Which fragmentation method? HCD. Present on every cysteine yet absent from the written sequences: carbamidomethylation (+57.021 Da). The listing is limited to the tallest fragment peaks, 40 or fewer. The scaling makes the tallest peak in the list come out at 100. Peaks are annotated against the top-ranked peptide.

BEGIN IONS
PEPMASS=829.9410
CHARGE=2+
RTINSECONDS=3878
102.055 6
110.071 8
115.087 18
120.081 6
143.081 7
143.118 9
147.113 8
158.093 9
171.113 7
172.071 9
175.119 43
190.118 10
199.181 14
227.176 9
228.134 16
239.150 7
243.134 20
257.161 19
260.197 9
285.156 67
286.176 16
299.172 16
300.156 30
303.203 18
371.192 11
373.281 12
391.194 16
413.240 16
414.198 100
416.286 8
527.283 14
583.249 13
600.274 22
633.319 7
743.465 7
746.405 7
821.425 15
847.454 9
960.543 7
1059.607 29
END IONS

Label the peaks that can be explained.
175.12	y1
391.19	y3
633.32	y5
746.41	y6
847.45	y7
960.54	y8
1059.61	y9
143.08	b1
600.27	b5
158.09	y1-NH3
583.25	b5-NH3
115.09	a1
821.43	p-NH3^2
102.06	imm E

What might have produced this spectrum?
(carb)-VREGDVLTLLESER (prob. 99%)

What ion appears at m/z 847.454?
m/z 847.454, ion y7, the last 7 residues (TLLESER), charge 1+.

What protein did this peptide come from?
Small ribosomal subunit protein eS28 (RPS28, P62857), residues 50 to 63.

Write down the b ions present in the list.
b1 and b5.

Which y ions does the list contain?
y1, y3, y5, y6, y7, y8 and y9.